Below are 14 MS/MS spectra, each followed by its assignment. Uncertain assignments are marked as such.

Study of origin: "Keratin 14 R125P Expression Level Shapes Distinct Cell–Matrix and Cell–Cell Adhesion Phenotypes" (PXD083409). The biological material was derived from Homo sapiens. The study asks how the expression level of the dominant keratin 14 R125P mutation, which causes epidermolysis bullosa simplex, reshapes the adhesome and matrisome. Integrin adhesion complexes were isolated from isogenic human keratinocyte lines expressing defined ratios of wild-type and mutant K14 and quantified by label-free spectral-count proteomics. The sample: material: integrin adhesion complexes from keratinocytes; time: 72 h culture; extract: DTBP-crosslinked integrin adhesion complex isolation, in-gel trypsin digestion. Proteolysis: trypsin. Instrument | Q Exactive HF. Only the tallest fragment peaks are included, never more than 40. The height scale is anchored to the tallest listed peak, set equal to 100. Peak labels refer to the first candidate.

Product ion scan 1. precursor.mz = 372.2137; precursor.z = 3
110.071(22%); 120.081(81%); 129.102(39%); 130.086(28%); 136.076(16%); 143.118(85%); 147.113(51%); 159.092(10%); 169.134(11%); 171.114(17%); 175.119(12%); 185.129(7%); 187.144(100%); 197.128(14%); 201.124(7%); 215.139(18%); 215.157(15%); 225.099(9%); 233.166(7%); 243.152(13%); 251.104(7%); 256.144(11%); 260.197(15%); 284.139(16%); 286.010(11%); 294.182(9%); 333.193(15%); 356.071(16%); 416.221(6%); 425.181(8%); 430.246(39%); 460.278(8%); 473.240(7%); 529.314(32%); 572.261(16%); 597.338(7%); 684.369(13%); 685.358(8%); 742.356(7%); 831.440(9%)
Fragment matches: 147.113 (y1) | 260.197 (y2) | 460.278 (y4) | 597.338 (y5) | 684.369 (y6) | 831.440 (y7) | 416.221 (y7^2) | 171.114 (b2) | 129.102 (y1-18) | 130.086 (y1-17) | 143.118 (a2) | 225.099 (SH internal) | 425.181 (SHAE internal) | 110.071 (immonium H) | 120.081 (immonium F)
Proposed sequence: IGLFSHAEIK
Confidence: high
Competing matches: none found
Modifications: none | Monoisotopic mass: 1113.6182 Da | Source protein: U3 small nucleolar RNA-associated protein 6 homolog (UTP6, Q9NYH9)

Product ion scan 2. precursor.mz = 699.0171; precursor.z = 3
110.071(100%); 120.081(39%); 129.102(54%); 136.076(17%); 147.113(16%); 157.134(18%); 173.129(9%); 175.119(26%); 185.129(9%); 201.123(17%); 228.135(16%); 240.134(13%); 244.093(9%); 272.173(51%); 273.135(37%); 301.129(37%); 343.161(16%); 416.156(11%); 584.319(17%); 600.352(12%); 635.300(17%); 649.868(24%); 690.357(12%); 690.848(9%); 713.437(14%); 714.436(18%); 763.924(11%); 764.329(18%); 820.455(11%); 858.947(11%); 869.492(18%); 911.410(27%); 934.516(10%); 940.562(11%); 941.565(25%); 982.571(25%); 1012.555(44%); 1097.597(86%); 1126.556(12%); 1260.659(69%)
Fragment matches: 175.119 (y1) | 635.300 (y5) | 911.410 (y7) | 185.129 (b2) | 157.134 (a2) | 120.081 (immonium F)
Proposed sequence: ALGM(+15.99)KLPETNLFETEETR
Confidence: fairly high
Competing matches: none found
Modifications: oxidation on M4 | Monoisotopic mass: 2094.0303 Da | Source protein: Lysine--tRNA ligase (KARS1, Q15046)

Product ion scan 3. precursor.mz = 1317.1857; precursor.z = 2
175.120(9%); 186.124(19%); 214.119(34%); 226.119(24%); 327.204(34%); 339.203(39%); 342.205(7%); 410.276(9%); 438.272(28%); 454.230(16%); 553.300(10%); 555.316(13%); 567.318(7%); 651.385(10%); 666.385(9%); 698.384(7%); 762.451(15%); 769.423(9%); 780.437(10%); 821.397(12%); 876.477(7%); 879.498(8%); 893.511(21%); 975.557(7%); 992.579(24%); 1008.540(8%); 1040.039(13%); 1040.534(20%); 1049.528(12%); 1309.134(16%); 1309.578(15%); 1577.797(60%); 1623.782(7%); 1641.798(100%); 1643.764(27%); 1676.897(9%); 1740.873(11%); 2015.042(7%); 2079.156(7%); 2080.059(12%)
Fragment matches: 698.384 (y6) | 769.423 (y7) | 1641.798 (y17) | 821.397 (y17^2) | 1740.873 (y18) | 1040.039 (y21^2) | 214.119 (b2) | 327.204 (b3) | 555.316 (b5) | 893.511 (b8) | 992.579 (b9) | 1577.797 (y17-64) | 1623.782 (y17-18) | 876.477 (b8-17) | 975.557 (b9-17) | 186.124 (a2) | 226.119 (PQ internal) | 339.203 (PQL internal) | 342.205 (LLD internal) | 438.272 (PQLV internal) | 454.230 (LDPQ internal) | 1040.534 (y21^2 isotope)
Proposed sequence: NVLLDPQLVPGGGASEM(+15.99)AVAHALTEK
Confidence: fairly high
Competing matches: none found
Modifications: oxidation on M17 | Monoisotopic mass: 2632.3531 Da | Source protein: T-complex protein 1 subunit gamma (CCT3, P49368)

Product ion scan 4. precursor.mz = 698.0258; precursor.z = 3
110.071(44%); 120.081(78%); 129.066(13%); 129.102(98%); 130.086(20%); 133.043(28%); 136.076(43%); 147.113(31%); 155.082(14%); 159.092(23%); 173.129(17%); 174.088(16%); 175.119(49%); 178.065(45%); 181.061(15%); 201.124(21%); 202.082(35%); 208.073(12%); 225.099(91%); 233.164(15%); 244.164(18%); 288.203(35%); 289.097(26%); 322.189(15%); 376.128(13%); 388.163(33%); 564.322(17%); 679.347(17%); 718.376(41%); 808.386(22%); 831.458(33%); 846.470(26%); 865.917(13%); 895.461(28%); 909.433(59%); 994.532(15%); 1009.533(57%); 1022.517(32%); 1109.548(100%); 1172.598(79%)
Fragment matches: 147.113 (y1) | 718.376 (y6) | 831.458 (y7) | 202.082 (b2) | 129.102 (y1-18) | 130.086 (y1-17) | 679.347 (b12-17^2) | 174.088 (a2)
Proposed sequence: NSNVETLKM(+15.99)EVISLQNEK
Confidence: low
Competing matches: none found

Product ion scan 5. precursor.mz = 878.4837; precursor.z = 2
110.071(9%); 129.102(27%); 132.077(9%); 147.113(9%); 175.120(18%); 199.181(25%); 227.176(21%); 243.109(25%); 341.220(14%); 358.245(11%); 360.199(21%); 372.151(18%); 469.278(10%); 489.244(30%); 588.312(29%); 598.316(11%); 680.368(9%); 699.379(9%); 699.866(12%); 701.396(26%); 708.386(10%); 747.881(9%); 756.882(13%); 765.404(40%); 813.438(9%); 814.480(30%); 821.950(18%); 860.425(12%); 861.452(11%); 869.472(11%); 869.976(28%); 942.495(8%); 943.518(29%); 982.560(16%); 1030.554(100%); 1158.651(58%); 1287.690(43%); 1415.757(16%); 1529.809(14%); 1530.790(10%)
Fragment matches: 175.120 (y1) | 360.199 (y3) | 489.244 (y4) | 588.312 (y5) | 701.396 (y6) | 814.480 (y7) | 943.518 (y8) | 1030.554 (y9) | 1158.651 (y10) | 1287.690 (y11) | 1415.757 (y12) | 708.386 (y12^2) | 1529.809 (y13) | 765.404 (y13^2) | 821.950 (y14^2) | 227.176 (b2) | 341.220 (b3) | 469.278 (b4) | 598.316 (b5) | 942.495 (b8) | 699.379 (y12-18^2) | 699.866 (y12-17^2) | 756.882 (y13-17^2) | 199.181 (a2) | 869.472 (precursor-18^2) | 869.976 (precursor-17^2) | 243.109 (NQ internal) | 372.151 (NQE internal)
Proposed sequence: LLNQEKSELLVEQGR
Confidence: high
Competing matches: none found
Modifications: none | Monoisotopic mass: 1754.9527 Da | Source protein: DNA repair protein RAD50 (RAD50, Q92878)

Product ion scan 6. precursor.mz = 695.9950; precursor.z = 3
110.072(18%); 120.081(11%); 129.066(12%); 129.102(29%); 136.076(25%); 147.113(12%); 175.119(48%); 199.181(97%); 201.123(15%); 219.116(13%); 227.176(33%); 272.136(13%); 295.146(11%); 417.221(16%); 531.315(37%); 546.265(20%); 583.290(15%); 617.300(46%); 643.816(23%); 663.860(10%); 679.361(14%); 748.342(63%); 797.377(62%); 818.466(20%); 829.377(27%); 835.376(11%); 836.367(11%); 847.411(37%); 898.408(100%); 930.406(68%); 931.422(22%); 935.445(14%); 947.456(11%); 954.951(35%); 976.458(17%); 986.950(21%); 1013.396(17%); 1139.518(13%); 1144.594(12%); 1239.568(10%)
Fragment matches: 175.119 (y1) | 417.221 (y3) | 546.265 (y4) | 617.300 (y5) | 748.342 (y6) | 847.411 (y7) | 976.458 (y8) | 1139.518 (y9) | 829.377 (y13^2) | 930.406 (y15^2) | 986.950 (y16^2) | 227.176 (b2) | 947.456 (b8) | 1239.568 (b10) | 835.376 (b14^2) | 272.136 (y2-17) | 797.377 (y13-64^2) | 898.408 (y15-64^2) | 954.951 (y16-64^2) | 199.181 (a2) | 201.123 (LS internal) | 136.076 (immonium Y)
Proposed sequence: ILSDM(+15.99)RSQYEVMAEQNR
Confidence: high
Competing matches: none found
Modifications: oxidation on M5 | Monoisotopic mass: 2084.9619 Da | Source protein: Keratin, type I cytoskeletal 19 (KRT19, P08727)

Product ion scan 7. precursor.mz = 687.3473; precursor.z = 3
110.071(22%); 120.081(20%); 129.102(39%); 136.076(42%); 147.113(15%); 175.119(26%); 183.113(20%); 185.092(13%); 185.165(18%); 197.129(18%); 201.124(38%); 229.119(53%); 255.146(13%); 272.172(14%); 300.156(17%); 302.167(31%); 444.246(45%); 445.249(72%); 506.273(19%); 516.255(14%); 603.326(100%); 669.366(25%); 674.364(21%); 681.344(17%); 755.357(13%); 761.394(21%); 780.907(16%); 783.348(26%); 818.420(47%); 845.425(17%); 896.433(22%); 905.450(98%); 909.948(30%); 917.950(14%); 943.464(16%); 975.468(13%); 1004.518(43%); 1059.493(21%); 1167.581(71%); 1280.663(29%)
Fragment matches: 175.119 (y1) | 780.907 (y14^2) | 845.425 (y15^2) | 909.948 (y16^2) | 943.464 (b17^2) | 681.344 (precursor-18^3)
Proposed sequence: QLEEANDLLRTESDTAVR
Confidence: low
Competing matches: none found

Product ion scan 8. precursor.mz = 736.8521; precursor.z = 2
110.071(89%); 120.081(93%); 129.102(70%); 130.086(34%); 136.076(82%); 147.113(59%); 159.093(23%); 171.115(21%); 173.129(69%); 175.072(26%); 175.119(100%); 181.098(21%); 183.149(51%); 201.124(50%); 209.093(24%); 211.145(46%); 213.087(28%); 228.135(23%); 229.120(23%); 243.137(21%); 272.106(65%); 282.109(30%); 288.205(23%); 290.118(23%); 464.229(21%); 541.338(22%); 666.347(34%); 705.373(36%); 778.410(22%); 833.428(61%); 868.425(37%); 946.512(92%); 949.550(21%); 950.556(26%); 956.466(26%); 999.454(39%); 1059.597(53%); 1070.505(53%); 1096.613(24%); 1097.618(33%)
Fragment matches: 147.113 (y1) | 666.347 (y6) | 868.425 (y8) | 1070.505 (y10) | 290.118 (b3) | 129.102 (y1-18) | 130.086 (y1-17) | 272.106 (b3-18) | 120.081 (immonium F)
Proposed sequence: ASMIAMMAGSDFIK
Confidence: fairly high
Competing matches: none found
Modifications: none | Monoisotopic mass: 1471.6873 Da | Source protein: Deoxyribose-phosphate aldolase (DERA, Q9Y315)

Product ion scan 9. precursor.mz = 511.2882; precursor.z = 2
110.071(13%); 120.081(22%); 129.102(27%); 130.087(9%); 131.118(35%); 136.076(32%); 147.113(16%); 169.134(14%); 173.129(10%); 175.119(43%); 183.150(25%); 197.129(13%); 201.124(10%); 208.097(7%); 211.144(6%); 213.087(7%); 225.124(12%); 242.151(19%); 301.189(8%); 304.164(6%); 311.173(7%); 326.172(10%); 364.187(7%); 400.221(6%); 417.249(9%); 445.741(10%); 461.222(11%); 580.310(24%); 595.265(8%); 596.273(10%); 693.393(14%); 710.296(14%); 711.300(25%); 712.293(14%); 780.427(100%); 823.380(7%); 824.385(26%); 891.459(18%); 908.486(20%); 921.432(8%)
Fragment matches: 175.119 (y1) | 304.164 (y2) | 417.249 (y3) | 580.310 (y4) | 693.393 (y5) | 780.427 (y6) | 908.486 (y7) | 242.151 (b2) | 400.221 (y3-17) | 891.459 (y7-17) | 445.741 (y7-18^2) | 225.124 (b2-17) | 311.173 (b3-18) | 301.189 (a3) | 173.129 (SI-28 internal) | 201.124 (SI internal) | 364.187 (SIY internal) | 136.076 (immonium Y)
Proposed sequence: IQSIYLER
Confidence: high
Competing matches: none found
Modifications: none | Monoisotopic mass: 1020.5604 Da | Source protein: U3 small nucleolar RNA-associated protein 18 homolog (UTP18, Q9Y5J1)

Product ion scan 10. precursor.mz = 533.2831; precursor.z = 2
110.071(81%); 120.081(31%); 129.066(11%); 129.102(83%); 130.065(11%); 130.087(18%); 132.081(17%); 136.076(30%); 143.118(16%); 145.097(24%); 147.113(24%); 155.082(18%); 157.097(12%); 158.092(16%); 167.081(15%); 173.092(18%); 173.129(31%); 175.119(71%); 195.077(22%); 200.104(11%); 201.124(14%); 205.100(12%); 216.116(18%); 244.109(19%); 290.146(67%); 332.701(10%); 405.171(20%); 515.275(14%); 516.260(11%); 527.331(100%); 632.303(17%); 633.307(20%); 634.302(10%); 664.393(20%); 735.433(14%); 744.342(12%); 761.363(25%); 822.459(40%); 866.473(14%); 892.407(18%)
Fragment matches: 175.119 (y1) | 527.331 (y5) | 664.393 (y6) | 332.701 (y6^2) | 735.433 (y7) | 822.459 (y8) | 244.109 (b2) | 158.092 (y1-17) | 216.116 (a2) | 110.071 (immonium H)
Proposed sequence: GWSAHPGVVR
Confidence: high
Competing matches: none found
Modifications: none | Monoisotopic mass: 1064.5516 Da | Source protein: Aldehyde dehydrogenase family 16 member A1 (ALDH16A1, Q8IZ83)

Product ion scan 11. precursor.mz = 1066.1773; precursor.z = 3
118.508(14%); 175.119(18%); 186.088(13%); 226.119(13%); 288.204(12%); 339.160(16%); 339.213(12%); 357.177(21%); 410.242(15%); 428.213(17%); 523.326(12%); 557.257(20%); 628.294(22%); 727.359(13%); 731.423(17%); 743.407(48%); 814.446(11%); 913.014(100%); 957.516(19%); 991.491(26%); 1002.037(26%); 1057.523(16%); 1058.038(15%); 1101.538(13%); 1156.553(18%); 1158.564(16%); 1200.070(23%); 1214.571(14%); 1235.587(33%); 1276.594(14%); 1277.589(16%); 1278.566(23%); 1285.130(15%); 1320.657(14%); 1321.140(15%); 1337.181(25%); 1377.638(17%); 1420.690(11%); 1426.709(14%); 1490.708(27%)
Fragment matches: 175.119 (y1) | 288.204 (y2) | 1101.538 (y9) | 1158.564 (y10) | 991.491 (y18^2) | 1156.553 (y22^2) | 1200.070 (y23^2) | 1235.587 (y24^2) | 1285.130 (y25^2) | 1320.657 (y26^2) | 1420.690 (y28^2) | 357.177 (b4) | 428.213 (b5) | 557.257 (b6) | 628.294 (b7) | 727.359 (b8) | 1276.594 (y25-17^2) | 226.119 (GPA internal)
Proposed sequence: (+42.01)-AATAAEAVASGSGEPREEAGALGPAWDESQLR
Confidence: fairly high
Competing matches: none found
Modifications: acetylation on the N-terminus | Monoisotopic mass: 3195.5069 Da | Source protein: Hypoxia-inducible factor 1-alpha inhibitor (HIF1AN, Q9NWT6)

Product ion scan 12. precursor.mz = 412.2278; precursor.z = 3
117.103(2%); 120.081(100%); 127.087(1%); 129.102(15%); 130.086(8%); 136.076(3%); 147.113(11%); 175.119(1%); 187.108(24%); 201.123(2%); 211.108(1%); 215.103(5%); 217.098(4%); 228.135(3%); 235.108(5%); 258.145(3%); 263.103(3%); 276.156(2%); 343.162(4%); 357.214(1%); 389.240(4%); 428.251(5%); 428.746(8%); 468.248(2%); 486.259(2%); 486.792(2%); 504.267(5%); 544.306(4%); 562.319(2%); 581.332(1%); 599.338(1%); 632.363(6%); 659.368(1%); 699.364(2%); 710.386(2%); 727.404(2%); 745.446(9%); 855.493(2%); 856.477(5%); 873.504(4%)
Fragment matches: 147.113 (y1) | 276.156 (y2) | 389.240 (y3) | 504.267 (y4) | 632.363 (y5) | 745.446 (y6) | 873.504 (y7) | 486.792 (y8^2) | 544.306 (y9^2) | 263.103 (b2) | 129.102 (y1-18) | 130.086 (y1-17) | 258.145 (y2-18) | 486.259 (y4-18) | 855.493 (y7-18) | 856.477 (y7-17) | 428.251 (y7-18^2) | 428.746 (y7-17^2) | 235.108 (a2) | 187.108 (DV-28 internal) | 215.103 (DV internal) | 228.135 (VQ internal) | 343.162 (DVQ internal) | 357.214 (LKD internal) | 120.081 (immonium F)
Proposed sequence: FDVQLKDLEK
Confidence: high
Competing matches: none found
Modifications: none | Monoisotopic mass: 1233.6605 Da | Source protein: Small ribosomal subunit protein uS8 (RPS15A, P62244)

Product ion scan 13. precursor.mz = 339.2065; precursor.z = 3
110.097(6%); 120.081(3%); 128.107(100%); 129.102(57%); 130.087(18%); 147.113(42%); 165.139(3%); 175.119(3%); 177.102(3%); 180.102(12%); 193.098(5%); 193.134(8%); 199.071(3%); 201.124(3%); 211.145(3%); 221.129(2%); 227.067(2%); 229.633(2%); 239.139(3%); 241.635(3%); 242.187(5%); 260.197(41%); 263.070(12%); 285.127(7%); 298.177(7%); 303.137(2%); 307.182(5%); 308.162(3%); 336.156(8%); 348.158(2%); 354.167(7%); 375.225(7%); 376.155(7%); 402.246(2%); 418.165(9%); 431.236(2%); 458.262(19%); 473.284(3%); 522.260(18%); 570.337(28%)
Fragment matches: 175.119 (y1) | 402.246 (y4) | 473.284 (y5) | 570.337 (y6) | 120.081 (immonium F)
Proposed sequence: IGFKPAGGIR
Confidence: fairly high
Competing matches: none found
Modifications: none | Monoisotopic mass: 1014.5974 Da | Source protein: Deoxyribose-phosphate aldolase (DERA, Q9Y315)

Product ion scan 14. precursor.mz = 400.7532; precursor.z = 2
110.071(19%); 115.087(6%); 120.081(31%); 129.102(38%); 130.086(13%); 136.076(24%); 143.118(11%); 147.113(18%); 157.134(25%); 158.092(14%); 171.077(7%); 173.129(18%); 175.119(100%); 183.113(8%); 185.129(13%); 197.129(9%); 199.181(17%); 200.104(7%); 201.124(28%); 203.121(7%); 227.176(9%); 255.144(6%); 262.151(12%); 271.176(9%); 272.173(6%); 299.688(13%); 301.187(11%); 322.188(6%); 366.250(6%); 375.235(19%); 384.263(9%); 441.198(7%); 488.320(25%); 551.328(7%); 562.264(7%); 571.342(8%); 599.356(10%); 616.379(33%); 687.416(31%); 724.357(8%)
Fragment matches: 175.119 (y1) | 262.151 (y2) | 375.235 (y3) | 488.320 (y4) | 616.379 (y5) | 687.416 (y6) | 185.129 (b2) | 158.092 (y1-17) | 599.356 (y5-17) | 299.688 (y5-18^2) | 157.134 (a2) | 173.129 (LS-28 internal) | 183.113 (LS-18 internal) | 199.181 (LL-28 internal) | 200.104 (AQ internal) | 201.124 (LS internal) | 227.176 (LL internal)
Proposed sequence: LAQLLSR
Confidence: medium
Competing matches: LAQLTRV (very low)
Another sequence also explains some of the peaks.